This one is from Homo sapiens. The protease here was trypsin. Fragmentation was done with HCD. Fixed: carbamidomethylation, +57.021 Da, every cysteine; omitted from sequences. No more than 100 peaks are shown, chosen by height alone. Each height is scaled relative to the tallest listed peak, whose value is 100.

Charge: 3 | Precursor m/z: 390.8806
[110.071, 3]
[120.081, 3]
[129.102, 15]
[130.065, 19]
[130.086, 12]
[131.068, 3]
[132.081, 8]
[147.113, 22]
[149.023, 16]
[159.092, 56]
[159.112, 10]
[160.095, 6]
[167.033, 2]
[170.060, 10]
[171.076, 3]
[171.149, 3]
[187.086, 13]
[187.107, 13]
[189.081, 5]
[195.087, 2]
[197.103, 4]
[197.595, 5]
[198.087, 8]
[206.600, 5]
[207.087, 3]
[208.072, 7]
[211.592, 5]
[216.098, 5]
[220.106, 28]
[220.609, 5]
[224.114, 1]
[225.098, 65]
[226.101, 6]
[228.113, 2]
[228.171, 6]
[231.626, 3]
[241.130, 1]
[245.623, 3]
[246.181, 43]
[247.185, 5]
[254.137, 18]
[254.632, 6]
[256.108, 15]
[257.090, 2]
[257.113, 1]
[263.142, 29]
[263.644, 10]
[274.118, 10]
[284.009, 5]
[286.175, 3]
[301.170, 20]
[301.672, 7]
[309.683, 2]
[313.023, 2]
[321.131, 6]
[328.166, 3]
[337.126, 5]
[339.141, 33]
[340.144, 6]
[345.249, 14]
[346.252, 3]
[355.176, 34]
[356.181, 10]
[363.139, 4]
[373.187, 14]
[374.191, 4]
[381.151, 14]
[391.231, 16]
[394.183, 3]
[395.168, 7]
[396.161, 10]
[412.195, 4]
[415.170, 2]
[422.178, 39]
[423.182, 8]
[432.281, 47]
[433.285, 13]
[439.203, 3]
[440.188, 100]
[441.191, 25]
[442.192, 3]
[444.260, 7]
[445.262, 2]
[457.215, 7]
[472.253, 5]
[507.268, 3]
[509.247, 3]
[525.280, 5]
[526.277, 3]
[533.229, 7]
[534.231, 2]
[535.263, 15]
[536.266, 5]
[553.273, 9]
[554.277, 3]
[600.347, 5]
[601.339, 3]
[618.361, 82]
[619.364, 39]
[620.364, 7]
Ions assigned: 147.113 [y1 +K] | 246.181 [y2 +V] | 345.249 [y3 +V] | 432.281 [y4 +S] | 618.361 [y5 +W] | 309.683 [y5++] | 225.098 [b2 +SH] | 339.141 [b3 +N] | 440.188 [b4 +T] | 553.273 [b5 +I] | 129.102 [y1-H2O] | 130.086 [y1-NH3] | 228.171 [y2-H2O] | 600.347 [y5-H2O] | 601.339 [y5-NH3] | 301.170 [y5-NH3++] | 207.087 [b2-H2O] | 321.131 [b3-H2O] | 422.178 [b4-H2O] | 211.592 [b4-H2O++] | 535.263 [b5-H2O] | 197.103 [a2] | 412.195 [a4] | 525.280 [a5] | 159.112 [internal-SV-CO] | 187.107 [internal-SV] | 198.087 [internal-NT-H2O] | 216.098 [internal-NT] | 256.108 [internal-WS-H2O] | 274.118 [internal-WS] | 286.175 [internal-SVV] | 355.176 [internal-WSV-H2O] | 373.187 [internal-WSV] | 472.253 [internal-WSVV] | 110.071 [imm H] | 159.092 [imm W] | 160.095 [imm W isotope] | 226.101 [b2 isotope] | 247.185 [y2 isotope] | 257.113 [internal-WS-H2O isotope] | 301.672 [y5-NH3++ isotope] | 340.144 [b3 isotope] | 346.252 [y3 isotope] | 356.181 [internal-WSV-H2O isotope] | 374.191 [internal-WSV isotope] | 423.182 [b4-H2O isotope] | 433.285 [y4 isotope] | 441.191 [b4 isotope] | 442.192 [b4 2nd isotope] | 536.266 [b5-H2O isotope] | 554.277 [b5 isotope] | 619.364 [y5 isotope] | 620.364 [y5 2nd isotope]
Putative peptide: SHNTIWSVVK (prob. 99%)
PTMs: none; Chemical formula: C53H83N15O15; Theoretical neutral mass: 1169.6193 Da; Mass error: +0.6 ppm; Share of listed intensity explained: 73%; Bonds covered: 8 of 9; Protein: Mitochondrial ornithine transporter 2 (SLC25A2, Q9BXI2); Position in protein: 149-158; Taxon: Homo sapiens; Precursor neutral mass: 1169.620 Da; Residues the ladder does not order: S1-H2